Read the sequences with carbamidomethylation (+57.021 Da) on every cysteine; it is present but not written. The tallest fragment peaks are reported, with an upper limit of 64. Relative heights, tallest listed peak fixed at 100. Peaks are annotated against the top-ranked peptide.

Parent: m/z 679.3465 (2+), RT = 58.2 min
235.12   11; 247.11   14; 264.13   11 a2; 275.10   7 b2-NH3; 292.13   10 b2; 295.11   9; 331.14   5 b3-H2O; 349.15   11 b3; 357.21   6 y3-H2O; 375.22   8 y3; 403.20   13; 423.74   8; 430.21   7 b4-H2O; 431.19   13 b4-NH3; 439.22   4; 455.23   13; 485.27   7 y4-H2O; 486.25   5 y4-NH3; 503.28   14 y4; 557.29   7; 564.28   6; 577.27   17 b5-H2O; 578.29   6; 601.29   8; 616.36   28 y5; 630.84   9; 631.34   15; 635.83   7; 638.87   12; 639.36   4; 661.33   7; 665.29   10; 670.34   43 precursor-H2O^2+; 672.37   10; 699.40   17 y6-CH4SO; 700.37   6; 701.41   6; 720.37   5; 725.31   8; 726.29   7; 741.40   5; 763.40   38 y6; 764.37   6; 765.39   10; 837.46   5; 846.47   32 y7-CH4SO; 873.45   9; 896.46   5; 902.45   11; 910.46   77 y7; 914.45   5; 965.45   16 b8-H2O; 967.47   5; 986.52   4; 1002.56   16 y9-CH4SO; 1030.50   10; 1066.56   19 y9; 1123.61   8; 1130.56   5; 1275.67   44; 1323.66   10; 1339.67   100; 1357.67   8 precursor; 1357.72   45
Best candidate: QYGVFM(ox)LQEVK (very strong, 99%)
Chemical formula: C62H96N14O18S
Intensity explained: 46%
Cleavages seen: 7 of 10
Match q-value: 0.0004
Order not fixed by the main ion series: Q1-Y2, E9-K11

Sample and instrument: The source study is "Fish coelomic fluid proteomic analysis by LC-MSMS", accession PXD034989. The study characterises the proteome of rainbow trout coelomic fluid and looks for proteins that explain why salmonid eggs stay viable after ovulation. Coelomic fluid from three salmonid species was compared with ovarian fluid from non-salmonid fishes. Rainbow trout coelomic fluid was also fractionated by gel filtration and anion exchange, and the fractions that preserved egg viability were analysed. Digestion enzyme: trypsin. MS/MS acquired on timsTOF Pro.